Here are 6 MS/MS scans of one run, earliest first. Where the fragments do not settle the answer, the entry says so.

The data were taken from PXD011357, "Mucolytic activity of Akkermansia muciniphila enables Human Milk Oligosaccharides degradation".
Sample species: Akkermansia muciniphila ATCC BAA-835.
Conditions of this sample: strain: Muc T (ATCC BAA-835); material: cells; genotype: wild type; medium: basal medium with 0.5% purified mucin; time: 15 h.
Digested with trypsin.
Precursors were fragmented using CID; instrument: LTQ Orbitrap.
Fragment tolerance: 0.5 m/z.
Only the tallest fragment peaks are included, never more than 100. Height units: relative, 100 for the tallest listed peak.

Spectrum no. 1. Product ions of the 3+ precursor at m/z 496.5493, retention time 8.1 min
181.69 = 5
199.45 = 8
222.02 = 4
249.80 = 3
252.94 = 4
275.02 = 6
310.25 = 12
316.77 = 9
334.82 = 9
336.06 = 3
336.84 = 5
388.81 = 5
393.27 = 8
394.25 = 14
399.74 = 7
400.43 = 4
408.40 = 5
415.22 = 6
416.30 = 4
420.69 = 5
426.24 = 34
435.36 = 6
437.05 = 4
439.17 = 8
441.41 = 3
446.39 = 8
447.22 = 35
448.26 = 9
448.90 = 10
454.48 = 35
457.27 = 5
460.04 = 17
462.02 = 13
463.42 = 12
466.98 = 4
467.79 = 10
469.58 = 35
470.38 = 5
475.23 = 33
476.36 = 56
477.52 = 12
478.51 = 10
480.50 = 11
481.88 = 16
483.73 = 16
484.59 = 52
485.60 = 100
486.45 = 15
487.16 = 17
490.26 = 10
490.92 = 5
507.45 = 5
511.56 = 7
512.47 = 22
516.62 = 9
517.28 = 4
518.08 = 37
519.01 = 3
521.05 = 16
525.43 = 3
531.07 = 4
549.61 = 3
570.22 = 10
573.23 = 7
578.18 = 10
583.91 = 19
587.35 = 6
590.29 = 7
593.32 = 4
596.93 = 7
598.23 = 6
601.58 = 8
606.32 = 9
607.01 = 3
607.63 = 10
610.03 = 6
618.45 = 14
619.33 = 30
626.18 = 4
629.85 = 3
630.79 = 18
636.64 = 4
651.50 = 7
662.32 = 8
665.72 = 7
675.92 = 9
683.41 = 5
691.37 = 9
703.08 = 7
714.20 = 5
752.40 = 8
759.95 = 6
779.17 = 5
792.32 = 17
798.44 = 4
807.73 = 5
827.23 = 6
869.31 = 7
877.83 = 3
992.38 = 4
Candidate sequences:
- M[Oxidation]EYKDDATAGN[Deamidated]GAK (95%)
Elemental formula: C60H94N16O26S; Error: +1.0 ppm
Annotated peaks: b8++ (485.60) | y6+ (518.08) | y5+ (447.22) | b7-H2O++ (426.24) | y7+ (619.33) | y7++ (310.25) | b11++ (607.63) | y5+ isotope (448.26) | y12++ (606.32) | b7+ (869.31) | b5+ (683.41) | b6+ (798.44) | y6+ isotope (519.01)

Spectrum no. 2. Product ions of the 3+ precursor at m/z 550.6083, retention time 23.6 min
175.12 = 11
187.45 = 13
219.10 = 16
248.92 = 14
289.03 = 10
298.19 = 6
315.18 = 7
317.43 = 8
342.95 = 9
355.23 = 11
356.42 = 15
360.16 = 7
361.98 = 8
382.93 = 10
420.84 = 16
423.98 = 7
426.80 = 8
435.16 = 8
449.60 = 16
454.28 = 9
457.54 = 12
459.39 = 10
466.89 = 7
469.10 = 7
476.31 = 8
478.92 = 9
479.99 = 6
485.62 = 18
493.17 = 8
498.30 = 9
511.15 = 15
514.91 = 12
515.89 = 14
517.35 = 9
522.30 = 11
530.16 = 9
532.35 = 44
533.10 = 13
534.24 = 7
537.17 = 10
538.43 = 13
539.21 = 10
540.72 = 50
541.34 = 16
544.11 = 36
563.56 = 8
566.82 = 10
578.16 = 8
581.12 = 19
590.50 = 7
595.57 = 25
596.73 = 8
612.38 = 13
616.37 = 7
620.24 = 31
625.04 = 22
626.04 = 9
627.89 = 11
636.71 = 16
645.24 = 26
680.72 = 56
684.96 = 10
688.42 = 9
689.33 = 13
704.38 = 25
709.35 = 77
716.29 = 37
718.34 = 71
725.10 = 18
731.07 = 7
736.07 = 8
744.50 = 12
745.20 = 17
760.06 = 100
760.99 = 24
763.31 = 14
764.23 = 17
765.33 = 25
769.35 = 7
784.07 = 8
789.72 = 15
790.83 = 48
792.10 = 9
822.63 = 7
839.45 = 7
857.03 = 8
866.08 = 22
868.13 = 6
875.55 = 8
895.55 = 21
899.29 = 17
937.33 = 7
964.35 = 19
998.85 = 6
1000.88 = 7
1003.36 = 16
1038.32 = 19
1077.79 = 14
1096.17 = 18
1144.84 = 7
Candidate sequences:
- C[Carbamidomethyl]GAAVGVGPDYLDRAK isolated at M+1 (99%)
Elemental formula: C70H113N21O23S
Annotated peaks: y13++ (680.72) | b14++ or y14++ (716.29) | y6+ (765.33) | b12++ (581.12) | y15++ (745.20) | b5+ (459.39) | b3+ (289.03) | b6-H2O+ (498.30) | y15-H2O++ (736.07) | b4+ (360.16) | b9+ (769.35)

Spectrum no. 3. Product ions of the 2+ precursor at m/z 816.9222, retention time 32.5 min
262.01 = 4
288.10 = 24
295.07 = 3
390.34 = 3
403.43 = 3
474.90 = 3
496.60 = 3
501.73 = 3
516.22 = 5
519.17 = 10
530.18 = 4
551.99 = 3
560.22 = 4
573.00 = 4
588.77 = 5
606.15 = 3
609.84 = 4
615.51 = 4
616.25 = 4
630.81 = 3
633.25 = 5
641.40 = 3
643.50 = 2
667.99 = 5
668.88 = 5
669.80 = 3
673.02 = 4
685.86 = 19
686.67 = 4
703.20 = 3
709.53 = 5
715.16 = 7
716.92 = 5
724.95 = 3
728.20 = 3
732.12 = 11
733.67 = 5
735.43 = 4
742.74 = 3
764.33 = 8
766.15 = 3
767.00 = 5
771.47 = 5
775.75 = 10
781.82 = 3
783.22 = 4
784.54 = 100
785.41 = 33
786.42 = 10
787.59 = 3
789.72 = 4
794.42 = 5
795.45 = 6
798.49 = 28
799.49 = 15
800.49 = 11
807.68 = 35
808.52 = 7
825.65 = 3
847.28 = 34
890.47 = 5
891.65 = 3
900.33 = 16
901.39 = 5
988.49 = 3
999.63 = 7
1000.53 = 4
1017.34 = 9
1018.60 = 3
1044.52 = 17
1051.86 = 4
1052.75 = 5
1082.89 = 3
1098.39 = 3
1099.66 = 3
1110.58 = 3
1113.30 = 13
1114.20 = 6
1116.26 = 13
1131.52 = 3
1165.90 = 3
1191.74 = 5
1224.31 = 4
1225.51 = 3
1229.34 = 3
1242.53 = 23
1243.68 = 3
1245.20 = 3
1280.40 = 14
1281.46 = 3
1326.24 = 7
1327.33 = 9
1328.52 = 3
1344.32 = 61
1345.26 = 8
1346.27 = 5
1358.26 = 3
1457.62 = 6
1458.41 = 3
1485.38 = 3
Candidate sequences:
- M[Oxidation]NKENVDGLVIDLR isolated at M+1 (99%)
Elemental formula: C68H118N20O24S
Annotated peaks: b12+ (1344.32) | p-H2O++ (807.68) | b7+ (847.28) | y7+ (785.41) | y2+ (288.10) | y11+ (1242.53) | y12++ (685.86) | y8+ (900.33) | y10+ (1113.30) | b10+ (1116.26) | b6+ (732.12) | y7+ isotope (786.42) | b4+ (519.17) | b9+ (1017.34) | b12-NH3+ (1327.33) | b12+ isotope (1345.26) | b6-NH3+ (715.16) | y10+ isotope (1114.20) | b13+ (1457.62) | b5+ (633.25) | y4+ (516.22) | y8+ isotope (901.39) | b5-NH3+ (616.25) | b2+ (262.01) | b12-NH3+ isotope (1328.52) | y11+ isotope (1243.68) | b10-H2O+ (1098.39) | y6+ (728.20)

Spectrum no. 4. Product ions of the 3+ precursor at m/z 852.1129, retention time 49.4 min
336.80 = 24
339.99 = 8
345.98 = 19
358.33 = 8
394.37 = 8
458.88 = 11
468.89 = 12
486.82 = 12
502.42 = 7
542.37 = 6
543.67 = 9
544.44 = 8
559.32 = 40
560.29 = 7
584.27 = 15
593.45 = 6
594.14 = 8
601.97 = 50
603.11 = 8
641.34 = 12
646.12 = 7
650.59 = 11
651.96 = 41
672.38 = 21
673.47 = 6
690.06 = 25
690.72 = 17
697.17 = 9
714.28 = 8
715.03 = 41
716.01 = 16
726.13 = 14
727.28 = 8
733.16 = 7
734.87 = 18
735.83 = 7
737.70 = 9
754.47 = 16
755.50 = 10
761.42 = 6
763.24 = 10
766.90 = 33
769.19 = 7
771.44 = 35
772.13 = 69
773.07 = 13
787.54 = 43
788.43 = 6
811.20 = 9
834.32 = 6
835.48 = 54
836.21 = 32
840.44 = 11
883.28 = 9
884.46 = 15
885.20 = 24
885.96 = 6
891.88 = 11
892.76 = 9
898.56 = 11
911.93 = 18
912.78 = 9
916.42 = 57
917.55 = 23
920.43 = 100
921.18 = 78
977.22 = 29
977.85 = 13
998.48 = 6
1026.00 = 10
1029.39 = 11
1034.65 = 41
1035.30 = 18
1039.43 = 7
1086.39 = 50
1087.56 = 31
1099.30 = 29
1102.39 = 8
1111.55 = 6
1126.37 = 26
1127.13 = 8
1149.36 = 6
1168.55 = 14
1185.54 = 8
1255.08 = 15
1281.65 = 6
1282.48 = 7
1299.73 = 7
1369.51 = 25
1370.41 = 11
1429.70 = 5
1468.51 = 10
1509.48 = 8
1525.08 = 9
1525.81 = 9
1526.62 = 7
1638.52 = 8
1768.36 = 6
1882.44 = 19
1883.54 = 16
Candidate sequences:
- C[Pyro-carbamidomethyl]ITEDLGIKLENVGIEDLGQAKR (70%)
Annotated peaks: y17++ (920.43) | b7+ (772.13) | y8+ (916.42) | y15++ (835.48) | y10+ (1086.39) | b5+ (601.97) | y7+ (787.54) | y13++ or b6+ (715.03) | y18+++ (651.96) | y19++ (1034.65) | y5+ (559.32) | y14++ (771.44) | y21+++ (766.90) | y10+ isotope (1087.56) | y20++ (1099.30) | y18++ (977.22) | b10+ or b21++ (1126.37) | y19+++ (690.06) | b12+ (1369.51) | b8+ (885.20) | y6++ (336.80) | y8+ isotope (917.55) | y6+ (672.38) | b13++ (734.87) | b16++ (884.46) | b7+ isotope (773.07) | y12-H2O++ (641.34) | b4+ (486.82) | b4-H2O+ (468.89) | y8++ or a4+ (458.88) | b12+ isotope (1370.41) | y16++ (891.88) | y12++ (650.59) | y9+ (1029.39) | b14++ (763.24) | b13+ (1468.51) | y10++ (543.67) | b6-H2O+ (697.17) | b15+ (1638.52) | y11+ (1185.54) | b3-H2O+ (339.99) | y7++ (394.37) | b5+ isotope (603.11) | y20+++ (733.16) | y7-H2O+ (769.19) | y12+ (1299.73) | y5+ isotope (560.29) | y12-NH3+ (1282.48) | y11++ (593.45) | y7+ isotope (788.43) | b18++ (998.48) | y6+ isotope (673.47) | y21++ (1149.36)

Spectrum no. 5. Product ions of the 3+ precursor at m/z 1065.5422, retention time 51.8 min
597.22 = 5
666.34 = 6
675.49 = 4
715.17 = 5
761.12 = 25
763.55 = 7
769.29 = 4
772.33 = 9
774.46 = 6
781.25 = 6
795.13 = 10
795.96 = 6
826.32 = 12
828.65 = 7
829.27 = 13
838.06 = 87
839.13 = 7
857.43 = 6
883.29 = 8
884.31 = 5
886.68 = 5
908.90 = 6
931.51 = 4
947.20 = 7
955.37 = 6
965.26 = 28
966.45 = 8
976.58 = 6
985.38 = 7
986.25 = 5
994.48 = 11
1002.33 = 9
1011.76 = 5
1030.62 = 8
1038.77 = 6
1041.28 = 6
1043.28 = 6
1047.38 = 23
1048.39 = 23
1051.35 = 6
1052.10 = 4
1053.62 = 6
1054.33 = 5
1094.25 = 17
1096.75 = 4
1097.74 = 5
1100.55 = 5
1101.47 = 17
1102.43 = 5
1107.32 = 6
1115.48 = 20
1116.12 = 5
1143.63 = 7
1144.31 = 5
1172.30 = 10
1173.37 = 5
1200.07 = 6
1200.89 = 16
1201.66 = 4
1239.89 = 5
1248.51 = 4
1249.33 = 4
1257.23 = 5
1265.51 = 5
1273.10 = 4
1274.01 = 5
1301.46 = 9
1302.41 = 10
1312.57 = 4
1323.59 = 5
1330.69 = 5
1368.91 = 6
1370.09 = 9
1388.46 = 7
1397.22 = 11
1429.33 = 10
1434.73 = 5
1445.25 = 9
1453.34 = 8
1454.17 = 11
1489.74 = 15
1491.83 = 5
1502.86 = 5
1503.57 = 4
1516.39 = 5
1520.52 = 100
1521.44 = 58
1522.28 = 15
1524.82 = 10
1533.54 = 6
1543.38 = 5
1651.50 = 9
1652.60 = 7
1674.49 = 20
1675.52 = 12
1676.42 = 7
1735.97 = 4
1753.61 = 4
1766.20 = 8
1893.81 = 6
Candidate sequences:
- TLIKN[Deamidated]GC[Carbamidomethyl]TLVAEGANMPTDLEGIETYLAAK (90%)
Elemental formula: C138H228N34O48S2; Error: +5.0 ppm
Annotated peaks: y14+ (1520.52) | b16++ (838.06) | y14+ isotope (1521.44) | y9+ (965.26) | y14++ (761.12) | y20++ (1047.38) | b21++ (1115.48) | b16+ (1674.49) | b10+ (1101.47) | y10+ (1094.25) | b23++ (1200.89) | b16-NH3++ or b16-H2O++ (829.27) | b16+ isotope (1675.52) | y15++ (826.32) | b26++ (1397.22) | b19++ (994.48) | y7+ (795.13) | b29++ (1524.82) | b11+ (1172.30) | b14+ (1429.33) | b12+ (1301.46) | y15+ (1651.50) | b9+ (1002.33) | b15++ (772.33) | y26++ (1370.09) | y16++ (883.29) | y9+ isotope (966.45) | y15+ isotope (1652.60) | y7+ isotope (795.96) | b11+ isotope (1173.37) | y19++ (1011.76) | b10+ isotope (1102.43) | y25++ (1312.57) | y21++ (1096.75) | b17-H2O+ (1753.61)

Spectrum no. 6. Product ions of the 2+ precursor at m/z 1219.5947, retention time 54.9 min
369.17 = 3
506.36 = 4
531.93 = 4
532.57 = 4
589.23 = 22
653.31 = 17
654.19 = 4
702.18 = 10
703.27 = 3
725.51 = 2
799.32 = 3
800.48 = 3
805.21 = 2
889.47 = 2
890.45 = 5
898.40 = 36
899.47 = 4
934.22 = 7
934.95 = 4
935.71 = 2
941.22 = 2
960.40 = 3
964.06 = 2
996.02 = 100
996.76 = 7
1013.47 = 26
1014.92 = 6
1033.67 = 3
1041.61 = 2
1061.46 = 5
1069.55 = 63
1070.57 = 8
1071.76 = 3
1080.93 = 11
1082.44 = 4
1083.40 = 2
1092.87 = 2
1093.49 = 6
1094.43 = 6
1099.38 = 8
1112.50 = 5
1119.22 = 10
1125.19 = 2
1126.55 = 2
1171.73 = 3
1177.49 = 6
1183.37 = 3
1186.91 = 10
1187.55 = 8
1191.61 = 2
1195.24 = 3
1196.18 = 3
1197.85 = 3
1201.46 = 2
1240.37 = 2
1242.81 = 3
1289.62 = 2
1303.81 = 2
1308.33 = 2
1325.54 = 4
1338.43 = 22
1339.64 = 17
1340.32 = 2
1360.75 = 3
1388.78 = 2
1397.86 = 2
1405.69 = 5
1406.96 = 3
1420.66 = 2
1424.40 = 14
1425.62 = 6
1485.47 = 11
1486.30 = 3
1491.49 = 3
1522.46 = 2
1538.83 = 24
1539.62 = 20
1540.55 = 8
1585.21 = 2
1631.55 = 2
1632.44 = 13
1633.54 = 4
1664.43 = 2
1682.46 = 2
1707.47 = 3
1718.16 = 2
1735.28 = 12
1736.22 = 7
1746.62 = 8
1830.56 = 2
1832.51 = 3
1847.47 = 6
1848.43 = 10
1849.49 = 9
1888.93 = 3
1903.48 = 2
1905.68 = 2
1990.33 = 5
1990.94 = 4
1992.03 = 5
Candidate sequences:
- EAVFPFNM[Oxidation]FPEVDPVLGPEMR isolated at M+1 (99%)
Elemental formula: C112H165N25O32S2
Annotated peaks: y17++ (996.02) | y18++ (1069.55) | y8+ (898.40) | y9+ (1013.47) | y12+ (1338.43) | y5+ (589.23) | b12+ (1424.40) | y14+ (1632.44) | y13+ (1485.47) | y6+ (702.18) | y19++ (1119.22) | b16+ (1848.43) | b16+ isotope (1849.49) | y15+ (1746.62) | b9+ (1099.38) | b8-H2O+ (934.22) | y10+ (1112.50) | y17+ isotope (1992.03) | y8+ isotope (899.47) | b9-NH3+ (1082.44) | y4+ (531.93) | y17+ (1990.94) | b11+ (1325.54) | y14+ isotope (1633.54) | y13+ isotope (1486.30) | y6+ isotope (703.27) | b11-NH3+ (1308.33) | b17+ (1905.68) | b16-H2O+ (1830.56) | b13-NH3+ (1522.46) | b7+ (805.21) | b9-NH3+ isotope (1083.40)